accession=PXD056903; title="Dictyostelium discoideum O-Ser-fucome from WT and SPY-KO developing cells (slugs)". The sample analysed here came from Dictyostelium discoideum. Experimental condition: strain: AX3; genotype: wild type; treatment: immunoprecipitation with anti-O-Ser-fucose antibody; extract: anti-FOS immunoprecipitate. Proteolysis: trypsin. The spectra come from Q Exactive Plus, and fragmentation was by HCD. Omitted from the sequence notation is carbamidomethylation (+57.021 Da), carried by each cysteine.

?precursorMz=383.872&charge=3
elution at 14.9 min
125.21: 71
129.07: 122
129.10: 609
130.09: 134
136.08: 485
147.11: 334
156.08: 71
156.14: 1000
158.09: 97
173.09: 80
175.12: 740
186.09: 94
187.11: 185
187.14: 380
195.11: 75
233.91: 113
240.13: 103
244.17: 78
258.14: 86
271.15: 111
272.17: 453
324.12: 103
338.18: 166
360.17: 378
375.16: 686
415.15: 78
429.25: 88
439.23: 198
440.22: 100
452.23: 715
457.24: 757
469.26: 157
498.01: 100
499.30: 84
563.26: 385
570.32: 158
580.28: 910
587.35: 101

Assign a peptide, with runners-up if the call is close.
  KEQALQNYR	confident, 99%

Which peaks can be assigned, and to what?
{"175.12": "y1+", "338.18": "y2+", "452.23": "y3+", "580.28": "y4+", "258.14": "b2+", "457.24": "b4+", "570.32": "b5+", "158.09": "y1-NH3+", "563.26": "y4-NH3+", "240.13": "b2-H2O+", "439.23": "b4-H2O+", "440.22": "b4-NH3+", "136.08": "imm(Y)"}

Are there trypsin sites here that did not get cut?
No cut occurred after K1, so the count is 1.